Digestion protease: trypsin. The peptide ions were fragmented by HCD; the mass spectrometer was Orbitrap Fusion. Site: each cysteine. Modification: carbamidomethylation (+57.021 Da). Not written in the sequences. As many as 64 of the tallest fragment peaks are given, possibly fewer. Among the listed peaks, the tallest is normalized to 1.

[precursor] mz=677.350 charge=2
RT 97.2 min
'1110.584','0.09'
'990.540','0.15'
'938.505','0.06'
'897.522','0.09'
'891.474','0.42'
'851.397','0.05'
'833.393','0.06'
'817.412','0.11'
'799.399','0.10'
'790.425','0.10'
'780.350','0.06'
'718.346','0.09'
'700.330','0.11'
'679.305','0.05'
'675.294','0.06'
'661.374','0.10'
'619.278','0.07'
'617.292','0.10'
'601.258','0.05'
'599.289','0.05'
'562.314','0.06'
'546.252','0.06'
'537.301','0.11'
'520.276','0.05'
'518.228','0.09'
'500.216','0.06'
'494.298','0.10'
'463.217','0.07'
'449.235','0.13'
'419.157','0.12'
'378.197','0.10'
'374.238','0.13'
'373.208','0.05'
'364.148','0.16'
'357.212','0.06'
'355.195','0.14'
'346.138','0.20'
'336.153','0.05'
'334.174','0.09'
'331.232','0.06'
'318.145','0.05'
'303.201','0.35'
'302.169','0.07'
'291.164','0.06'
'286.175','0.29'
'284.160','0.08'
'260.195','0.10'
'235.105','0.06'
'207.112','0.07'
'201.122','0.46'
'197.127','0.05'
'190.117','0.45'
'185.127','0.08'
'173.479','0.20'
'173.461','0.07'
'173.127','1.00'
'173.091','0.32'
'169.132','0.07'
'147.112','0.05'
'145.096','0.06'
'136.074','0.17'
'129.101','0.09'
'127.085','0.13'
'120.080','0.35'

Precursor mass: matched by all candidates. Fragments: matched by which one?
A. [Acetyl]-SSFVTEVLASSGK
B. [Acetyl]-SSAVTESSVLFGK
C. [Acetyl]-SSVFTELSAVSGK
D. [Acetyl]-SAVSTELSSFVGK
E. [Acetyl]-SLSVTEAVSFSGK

The answer is [Acetyl]-SSFVTEVLASSGK, option A.

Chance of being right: 99%
Fragment matches: 147.112: y1, 291.164: y3, 378.197: y4, 449.235: y5, 562.314: y6, 790.425: y8, 891.474: y9, 990.540: y10, 364.148: b3, 463.217: b4, 129.101: y1-H2O, 346.138: b3-H2O, 546.252: b5-H2O, 675.294: b6-H2O, 336.153: a3, 334.174: int. SFV, 120.080: Imm-F